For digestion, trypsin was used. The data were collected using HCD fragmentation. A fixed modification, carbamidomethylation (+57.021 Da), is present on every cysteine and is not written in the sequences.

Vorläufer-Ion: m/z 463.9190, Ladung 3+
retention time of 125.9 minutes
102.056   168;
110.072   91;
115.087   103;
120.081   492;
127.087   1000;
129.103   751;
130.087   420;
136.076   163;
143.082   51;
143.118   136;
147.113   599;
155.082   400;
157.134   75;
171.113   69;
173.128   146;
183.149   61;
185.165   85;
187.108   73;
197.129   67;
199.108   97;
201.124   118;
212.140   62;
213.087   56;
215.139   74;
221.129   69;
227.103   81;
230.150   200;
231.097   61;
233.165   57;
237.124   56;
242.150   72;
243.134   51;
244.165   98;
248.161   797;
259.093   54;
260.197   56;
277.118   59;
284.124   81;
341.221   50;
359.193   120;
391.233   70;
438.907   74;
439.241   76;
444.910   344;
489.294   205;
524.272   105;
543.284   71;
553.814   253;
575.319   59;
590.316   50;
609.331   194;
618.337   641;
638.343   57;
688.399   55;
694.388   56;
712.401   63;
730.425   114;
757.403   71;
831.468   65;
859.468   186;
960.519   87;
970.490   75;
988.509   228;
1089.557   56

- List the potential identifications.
  1) GPEELRALFQ[Deamidated]TK 99%

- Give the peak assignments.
    102.056 E immonium
  120.081 F immonium
  127.087 a2
  129.103 y1-H2O
  130.087 y1-NH3
  147.113 y1
  155.082 b2
  199.108 int. PE-CO
  213.087 int. Q[Deamidated]T-H2O
  215.139 int. EL-CO
  227.103 int. PE
  230.150 y2-H2O
  231.097 int. Q[Deamidated]T
  243.134 int. EL
  248.161 y2
  259.093 int. EE
  277.118 int. FQ[Deamidated]
  284.124 b3
  359.193 y3-H2O
  444.910 y11^3
  489.294 y8^2
  524.272 y4
  553.814 y9^2
  609.331 y10-H2O^2
  618.337 y10^2